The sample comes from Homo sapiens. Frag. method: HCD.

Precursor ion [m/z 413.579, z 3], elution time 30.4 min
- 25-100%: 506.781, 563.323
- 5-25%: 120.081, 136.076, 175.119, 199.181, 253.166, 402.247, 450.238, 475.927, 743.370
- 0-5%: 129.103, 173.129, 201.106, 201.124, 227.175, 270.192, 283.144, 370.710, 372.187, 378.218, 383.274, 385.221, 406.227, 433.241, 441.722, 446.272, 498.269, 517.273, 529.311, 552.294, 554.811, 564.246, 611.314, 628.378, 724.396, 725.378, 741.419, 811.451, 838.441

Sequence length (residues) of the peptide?
Its length is 10 residues.

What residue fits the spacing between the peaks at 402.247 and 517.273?
The residue mass of aspartate (D) is 115.027, which matches the gap of 115.026.

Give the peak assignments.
[(175.119, "y1 +R"), (402.247, "y3 +NI"), (517.273, "y4 +D"), (743.370, "y6 +PE"), (372.187, "y6^2"), (450.238, "y7^2 +R"), (506.781, "y8^2 +L"), (563.323, "y9^2 +L"), (227.175, "b2 +IL"), (270.192, "y2-H2O"), (385.221, "y3-NH3"), (441.722, "y7-NH3^2"), (498.269, "y8-NH3^2"), (554.811, "y9-NH3^2"), (199.181, "a2"), (383.274, "int LLR")]

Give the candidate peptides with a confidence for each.
ILLRPEDNIR [0.99]

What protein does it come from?
Protein phosphatase Slingshot homolog 2 (SSH2, Q76I76), residues 82 to 91.

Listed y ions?
y1, y3, y4, y6, y7, y8 and y9.

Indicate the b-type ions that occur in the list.
b2.

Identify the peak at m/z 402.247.
For m/z 402.247, the assignment is y3: the last 3 residues (NIR), charge 1+.